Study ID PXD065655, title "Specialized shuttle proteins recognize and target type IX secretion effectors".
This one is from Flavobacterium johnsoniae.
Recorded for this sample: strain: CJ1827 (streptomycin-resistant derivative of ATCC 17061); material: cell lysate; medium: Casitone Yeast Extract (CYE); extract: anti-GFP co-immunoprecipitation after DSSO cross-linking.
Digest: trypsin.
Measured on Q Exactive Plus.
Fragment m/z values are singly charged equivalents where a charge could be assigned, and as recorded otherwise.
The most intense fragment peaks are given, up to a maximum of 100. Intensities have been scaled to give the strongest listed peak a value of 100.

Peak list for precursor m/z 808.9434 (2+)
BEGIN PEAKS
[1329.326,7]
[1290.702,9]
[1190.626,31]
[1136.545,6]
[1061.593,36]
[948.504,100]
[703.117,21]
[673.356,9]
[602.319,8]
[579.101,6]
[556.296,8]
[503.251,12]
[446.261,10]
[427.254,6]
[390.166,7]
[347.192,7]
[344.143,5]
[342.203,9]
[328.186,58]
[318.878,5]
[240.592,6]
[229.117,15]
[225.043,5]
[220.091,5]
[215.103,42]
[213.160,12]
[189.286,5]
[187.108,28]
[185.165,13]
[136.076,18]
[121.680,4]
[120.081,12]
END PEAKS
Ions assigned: 347.19 is y3 +AEK, 446.26 is y4 +V, 948.50 is y8, 1061.59 is y9 +L, 1190.63 is y10 +E, 215.10 is b2 +DV, 328.19 is b3 +I, 427.25 is b4 +V, 556.30 is b5 +E, 187.11 is a2, 185.17 is int. VI-28, 213.16 is int. VI, 229.12 is int. VE, 342.20 is int. IVE, 390.17 is int. PYE, 503.25 is int. ELPY, 602.32 is int. PYEIV, 673.36 is int. PYEIVA, 136.08 is immonium Y
Plausible peptides:
#1 DVIVELPYEIVAEK - 99%
Elemental formula: C75H121N15O24 | Precursor error: +0.8 ppm | Explained intensity: 82% | Cleavages seen: 7 of 13 | Protein match: Large ribosomal subunit protein bL9 (rplI, A5FE75) | Residues: 133-146 | Taxon: Flavobacterium johnsoniae | Precursor neutral mass: 1615.872 Da | Stretches of unproven order: D1-V2, P7-I10, A12-K14